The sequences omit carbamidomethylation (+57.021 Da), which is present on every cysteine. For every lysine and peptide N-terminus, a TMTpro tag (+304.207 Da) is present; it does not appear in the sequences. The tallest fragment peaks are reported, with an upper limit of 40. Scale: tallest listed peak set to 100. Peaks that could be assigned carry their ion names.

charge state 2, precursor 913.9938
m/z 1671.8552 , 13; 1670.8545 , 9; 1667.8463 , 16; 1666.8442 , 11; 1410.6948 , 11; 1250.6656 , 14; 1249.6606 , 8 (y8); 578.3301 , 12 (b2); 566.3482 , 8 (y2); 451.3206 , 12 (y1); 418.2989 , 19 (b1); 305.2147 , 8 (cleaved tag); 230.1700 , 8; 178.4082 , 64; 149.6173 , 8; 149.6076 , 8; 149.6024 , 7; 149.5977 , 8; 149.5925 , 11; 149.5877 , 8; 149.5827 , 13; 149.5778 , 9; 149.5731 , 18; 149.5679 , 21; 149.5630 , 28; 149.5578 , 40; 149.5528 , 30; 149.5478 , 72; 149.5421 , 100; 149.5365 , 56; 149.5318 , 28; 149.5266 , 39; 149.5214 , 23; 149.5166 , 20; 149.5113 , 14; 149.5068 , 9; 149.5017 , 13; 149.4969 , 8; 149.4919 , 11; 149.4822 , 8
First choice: LCPLQTEDDK
Chance of being right: 0.65

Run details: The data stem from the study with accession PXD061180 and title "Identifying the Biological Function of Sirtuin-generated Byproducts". Sample species: Homo sapiens. Sample details: strain: HCT116; material: cell lysate; extract: soluble fraction after 48-58 °C heat gradient; multiplexed treatments: water control, O-acetyl-ADP-ribose, ADP-ribose, nicotinamide, NAD, AMP (1 mM each). Digestion enzyme: trypsin. Note that the data were acquired on Orbitrap Fusion Lumos with HCD fragmentation.